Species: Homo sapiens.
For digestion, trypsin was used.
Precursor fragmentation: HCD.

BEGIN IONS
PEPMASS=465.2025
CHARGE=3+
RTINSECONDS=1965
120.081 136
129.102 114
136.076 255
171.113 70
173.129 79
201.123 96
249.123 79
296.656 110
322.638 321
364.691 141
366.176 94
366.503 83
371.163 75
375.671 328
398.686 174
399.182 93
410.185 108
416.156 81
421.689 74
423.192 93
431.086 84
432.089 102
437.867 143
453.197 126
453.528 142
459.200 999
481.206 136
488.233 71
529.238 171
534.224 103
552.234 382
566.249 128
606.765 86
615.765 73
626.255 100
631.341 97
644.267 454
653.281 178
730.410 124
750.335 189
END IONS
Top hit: YDHLDPTEM[Oxidation]EK
Confidence: secure, 99%
Chemical formula: C59H88N14O23S
Monoisotopic mass: 1392.5867 Da
Error: -0.8 ppm
Residues the ladder does not order: D2-H3, M9-K11
Peaks accounted for: 129.102: y1-H2O; 136.076: immonium Y; 322.638: b5^2; 366.176: int. DHL; 371.163: b6^2; 375.671: y6^2; 416.156: b3; 421.689: b7^2; 423.192: y3; 459.200: p-H2O^3; 481.206: int. DHLD; 488.233: y4-CH4SO; 529.238: b4; 534.224: y4-H2O; 552.234: y4; 606.765: y10-H2O^2; 615.765: y10^2; 626.255: b5-H2O; 644.267: b5; 653.281: y5; 750.335: y6